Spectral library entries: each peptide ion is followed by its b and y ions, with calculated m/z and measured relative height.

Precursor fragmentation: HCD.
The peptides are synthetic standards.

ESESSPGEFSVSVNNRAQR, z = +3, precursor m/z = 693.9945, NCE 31
175.119 30 y1
217.082 50 b2
346.124 20 b3
472.755 20 y8^2
522.289 20 y9^2
565.805 60 y10^2
639.339 130 y11^2
703.860 40 y12^2
732.371 140 y13^2
780.898 999 y14^2
824.414 180 y15^2
867.930 240 y16^2
932.451 90 y17^2
975.967 20 y18^2

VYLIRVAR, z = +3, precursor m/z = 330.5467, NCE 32
175.119 699 y1
246.156 60 y2
251.166 60 y4^2
263.139 40 b2
307.708 140 y5^2
345.224 200 y3
364.250 749 y6^2
445.782 999 y7^2
614.410 40 y5

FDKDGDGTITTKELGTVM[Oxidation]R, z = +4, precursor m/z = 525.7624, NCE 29
175.119 85 y1
211.115 21 y3^2
261.639 32 y4^2
263.103 53 b2
290.150 32 y5^2
322.154 85 y2
339.640 32 b6^2
346.692 11 y6^2
368.151 21 b7^2
391.198 21 b3
418.675 42 b8^2
421.223 106 y3
422.236 32 y11^3
475.260 191 y8^2
506.225 32 b4
522.270 106 y4
525.784 808 y9^2
563.246 11 b5
576.308 999 y10^2
579.292 287 y5
613.316 42 y17^3
632.850 351 y11^2
651.658 74 y18^3
678.273 74 b6
683.374 42 y12^2
692.376 149 y6
704.833 53 b13^2
711.885 32 y13^2
735.294 74 b7
821.419 181 y7
836.342 223 b8
855.422 32 y16^2
949.514 42 y8
1050.561 21 y9

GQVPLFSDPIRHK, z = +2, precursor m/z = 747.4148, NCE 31
147.113 74 y1
186.087 999 b2
284.172 62 y2
285.156 185 b3
382.208 12 b4
440.273 49 y3
495.293 25 b5
500.272 49 y8^2
556.814 49 y9^2
605.341 851 y10^2
605.833 789 b11^2
642.361 49 b6
650.410 629 y5
654.875 136 y11^2
765.437 62 y6
844.420 25 b8
852.469 210 y7
999.537 234 y8
1112.621 86 y9
1209.674 629 y10
1210.658 629 b11
1308.742 37 y11

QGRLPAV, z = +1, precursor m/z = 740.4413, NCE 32
186.087 70 b2
189.123 30 y2
286.176 619 y3
342.188 999 b3
399.260 140 y4
455.272 470 b4
555.361 90 y5
612.383 50 y6
623.362 260 b6

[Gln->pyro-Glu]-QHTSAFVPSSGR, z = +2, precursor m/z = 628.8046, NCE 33
175.119 70 y1
232.140 20 y2
249.098 370 b2
319.172 20 y3
350.146 260 b3
406.204 40 y4
437.178 120 b4
503.257 999 y5
508.215 250 b5
602.326 250 y6
655.283 190 b6
749.394 330 y7
754.352 40 b7
820.431 150 y8
907.463 180 y9
1008.511 150 y10

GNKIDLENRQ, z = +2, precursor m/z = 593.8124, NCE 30
147.076 509 y1
172.072 40 b2
300.167 150 b3
413.251 320 b4
417.220 170 y3
508.280 380 y8^2
520.778 70 b9^2
528.278 120 b5
546.263 170 y4
565.302 60 y9^2
641.362 30 b6
659.347 340 y5
770.404 30 b7
774.374 999 y6
887.458 689 y7
1015.553 40 y8

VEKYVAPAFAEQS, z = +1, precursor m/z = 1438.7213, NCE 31
229.118 30 b2
234.108 60 y2
357.213 50 b3
363.151 40 y3
434.188 50 y4
520.277 240 b4
581.257 80 y5
619.345 140 b5
690.382 310 b6
749.346 999 y7
787.435 70 b7
820.384 330 y8
858.472 90 b8
1005.540 130 b9
1076.578 100 b10
1205.620 60 b11
1210.610 30 y11
1333.679 60 b12

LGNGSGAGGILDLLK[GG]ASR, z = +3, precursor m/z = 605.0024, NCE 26
171.113 210 b2
175.119 160 y1
262.151 270 y2
285.156 180 b3
288.167 90 y4^2
333.188 500 y3
342.177 90 b4
344.709 190 y5^2
401.251 200 y6^2
429.209 90 b5
458.764 170 y7^2
515.306 250 y8^2
571.848 40 y9^2
575.326 999 y4
614.289 50 b8
628.870 280 y11^2
664.388 150 y12^2
671.311 150 b9
688.410 619 y5
692.899 669 y13^2
736.415 460 y14^2
764.926 659 y15^2
784.395 320 b10
801.494 230 y6
819.944 40 b17^2
821.947 559 y16^2
850.458 839 y17^2
897.479 80 b11
916.521 609 y7
1012.506 460 b12
1029.605 400 y8
1125.590 140 b13
1256.732 50 y11

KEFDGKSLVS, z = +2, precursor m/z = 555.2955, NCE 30
106.050 59 y1
205.118 416 y2
258.145 190 b2
405.213 155 b3
453.240 511 b8^2
502.774 999 b9^2
520.240 309 b4
577.262 107 b5
590.351 178 y6
705.357 511 b6
792.389 107 b7
852.446 547 y8
905.473 381 b8
981.489 357 y9

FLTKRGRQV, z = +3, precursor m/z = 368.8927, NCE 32
261.160 20 b2
308.188 10 y5^2
372.235 80 y6^2
422.759 899 y7^2
430.267 240 b7^2
459.267 80 y4
479.301 999 y8^2